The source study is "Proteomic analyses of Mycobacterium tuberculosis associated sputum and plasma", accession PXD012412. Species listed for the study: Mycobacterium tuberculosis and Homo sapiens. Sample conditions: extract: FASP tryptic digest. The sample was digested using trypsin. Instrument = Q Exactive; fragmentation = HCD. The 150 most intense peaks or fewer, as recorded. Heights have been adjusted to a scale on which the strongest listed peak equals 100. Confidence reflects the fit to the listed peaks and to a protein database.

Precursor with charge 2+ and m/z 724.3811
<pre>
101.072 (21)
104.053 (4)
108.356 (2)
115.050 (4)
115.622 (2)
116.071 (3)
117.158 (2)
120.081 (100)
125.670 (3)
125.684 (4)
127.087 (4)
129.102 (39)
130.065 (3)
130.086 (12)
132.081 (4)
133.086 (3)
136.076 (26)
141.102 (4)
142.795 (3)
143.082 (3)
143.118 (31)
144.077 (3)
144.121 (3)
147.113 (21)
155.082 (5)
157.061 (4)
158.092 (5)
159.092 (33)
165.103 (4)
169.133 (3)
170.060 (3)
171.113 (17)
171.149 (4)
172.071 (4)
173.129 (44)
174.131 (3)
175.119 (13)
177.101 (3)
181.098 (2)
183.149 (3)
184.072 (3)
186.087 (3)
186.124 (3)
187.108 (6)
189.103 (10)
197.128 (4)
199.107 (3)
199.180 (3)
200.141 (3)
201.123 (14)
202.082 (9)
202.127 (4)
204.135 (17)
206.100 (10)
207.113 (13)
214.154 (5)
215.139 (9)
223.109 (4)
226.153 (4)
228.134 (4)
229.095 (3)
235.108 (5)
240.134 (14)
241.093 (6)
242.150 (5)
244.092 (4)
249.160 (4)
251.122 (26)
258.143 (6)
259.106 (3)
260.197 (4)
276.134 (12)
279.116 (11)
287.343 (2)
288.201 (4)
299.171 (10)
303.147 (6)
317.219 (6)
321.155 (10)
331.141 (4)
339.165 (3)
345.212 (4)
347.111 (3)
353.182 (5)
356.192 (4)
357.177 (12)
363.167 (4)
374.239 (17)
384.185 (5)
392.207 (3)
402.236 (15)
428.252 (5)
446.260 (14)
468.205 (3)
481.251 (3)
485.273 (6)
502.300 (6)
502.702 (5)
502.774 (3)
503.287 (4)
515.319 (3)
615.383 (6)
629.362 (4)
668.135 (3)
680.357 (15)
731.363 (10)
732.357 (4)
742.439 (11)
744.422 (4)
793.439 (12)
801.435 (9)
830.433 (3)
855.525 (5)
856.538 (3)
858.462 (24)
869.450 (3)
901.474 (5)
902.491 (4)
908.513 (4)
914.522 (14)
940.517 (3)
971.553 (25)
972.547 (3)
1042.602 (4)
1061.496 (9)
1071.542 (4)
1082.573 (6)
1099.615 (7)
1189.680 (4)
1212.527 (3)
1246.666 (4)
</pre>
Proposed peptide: no peptide assigned
Observed mass: 1446.748 Da